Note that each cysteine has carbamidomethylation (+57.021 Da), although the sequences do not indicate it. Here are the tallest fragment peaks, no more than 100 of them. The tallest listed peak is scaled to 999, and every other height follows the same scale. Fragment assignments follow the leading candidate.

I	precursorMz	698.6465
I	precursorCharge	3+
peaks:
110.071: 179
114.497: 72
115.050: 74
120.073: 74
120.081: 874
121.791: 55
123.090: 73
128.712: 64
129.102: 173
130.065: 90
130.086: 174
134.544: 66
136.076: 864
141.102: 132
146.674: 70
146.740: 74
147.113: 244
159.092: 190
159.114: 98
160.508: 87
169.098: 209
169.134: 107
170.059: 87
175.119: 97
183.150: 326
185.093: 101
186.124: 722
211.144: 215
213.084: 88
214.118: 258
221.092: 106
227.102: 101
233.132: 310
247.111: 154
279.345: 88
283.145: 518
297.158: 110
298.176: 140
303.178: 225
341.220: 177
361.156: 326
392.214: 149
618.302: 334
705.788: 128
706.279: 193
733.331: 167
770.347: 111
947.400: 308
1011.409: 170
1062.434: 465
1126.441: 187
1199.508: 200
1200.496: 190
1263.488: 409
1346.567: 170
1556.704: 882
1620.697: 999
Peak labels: 175.119 (y1 +R), 303.178 (y2 +Q), 618.302 (y4 +WE), 733.331 (y5 +D), 1011.409 (y7 +MM(ox)), 1126.441 (y8 +D), 1263.488 (y9 +H), 705.788 (y10²⁺ +F), 1620.697 (y12 +PI), 214.118 (b2 +NV), 361.156 (b3 +M(ox)), 1062.434 (y8-CH4SO), 1346.567 (y10-CH4SO), 1556.704 (y12-CH4SO), 297.158 (b3-CH4SO), 186.124 (a2), 110.071 (immonium H), 120.081 (immonium F), 159.092 (immonium W)
Call: NVM(ox)IPIFHDMM(ox)DWEQR - likely, 65% / NVM(ox)IPIFHDM(ox)MDWEQR - long shot, 35%
The site of the modification is ambiguous.
Species: Homo sapiens
Precursor neutral mass: 2092.918 Da

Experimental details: Sample origin: Homo sapiens. Experimental condition: strain: HEK293T; material: cells; treatment: insulin; dose: 100 nM; time: 30 min; extract: anti-FLAG immunoprecipitation. Proteins were digested with trypsin. Mass spectrometer used: Orbitrap Fusion Lumos. Fragments with a clear isotope pattern were recalculated as singly charged ions.